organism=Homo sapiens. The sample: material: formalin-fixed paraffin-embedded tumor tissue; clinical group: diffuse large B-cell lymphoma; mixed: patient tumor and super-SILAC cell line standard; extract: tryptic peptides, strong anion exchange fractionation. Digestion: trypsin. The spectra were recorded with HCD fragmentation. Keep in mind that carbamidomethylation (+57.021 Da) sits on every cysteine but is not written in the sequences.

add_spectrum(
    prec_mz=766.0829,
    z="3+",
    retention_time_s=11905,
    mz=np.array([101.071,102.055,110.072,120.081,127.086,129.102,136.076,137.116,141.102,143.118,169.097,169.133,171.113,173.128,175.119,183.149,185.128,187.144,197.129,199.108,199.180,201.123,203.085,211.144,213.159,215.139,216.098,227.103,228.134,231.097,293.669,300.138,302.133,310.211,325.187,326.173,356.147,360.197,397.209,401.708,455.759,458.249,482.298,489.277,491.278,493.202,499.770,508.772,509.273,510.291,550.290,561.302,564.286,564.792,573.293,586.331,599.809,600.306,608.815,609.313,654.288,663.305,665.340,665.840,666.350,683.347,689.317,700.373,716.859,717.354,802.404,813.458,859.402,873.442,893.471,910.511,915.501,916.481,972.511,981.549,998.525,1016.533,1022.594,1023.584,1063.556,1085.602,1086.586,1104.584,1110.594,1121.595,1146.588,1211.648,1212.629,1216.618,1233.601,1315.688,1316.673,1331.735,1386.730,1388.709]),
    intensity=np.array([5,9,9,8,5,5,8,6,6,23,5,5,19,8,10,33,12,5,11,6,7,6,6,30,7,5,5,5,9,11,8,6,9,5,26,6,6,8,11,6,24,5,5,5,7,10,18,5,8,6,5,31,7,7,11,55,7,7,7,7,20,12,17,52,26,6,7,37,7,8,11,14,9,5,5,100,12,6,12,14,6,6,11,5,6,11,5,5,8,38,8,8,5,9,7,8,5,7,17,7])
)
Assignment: VAPEEHPVLLTEAPLNPKAN(+0.98)R
Chance of being right: 0.99
Modified residues: deamidation on N20 | Matched intensity: 41% | Neutral mass: 2295.227 Da
Peaks accounted for: {"y8": 910.51, "y5": 586.33, "y6": 700.37, "int(PLN)": 325.19, "y8++": 455.76, "a2": 143.12, "b2": 171.11, "b13": 1386.73, "y7": 813.46, "y9": 981.55, "b9": 972.51, "b6": 663.31, "b10": 1085.60, "b4": 397.21, "y1": 175.12, "int(PEEH)": 493.20, "int(TEA)": 302.13, "Imm-H": 110.07, "Imm-E": 102.06, "y11": 1211.65, "b12": 1315.69, "y5++": 293.67, "y10": 1110.59, "y9++": 491.28, "y19++": 1063.56, "y6-NH3": 683.35, "int(PEE)": 356.15, "int(PVL)": 310.21, "y4": 489.28}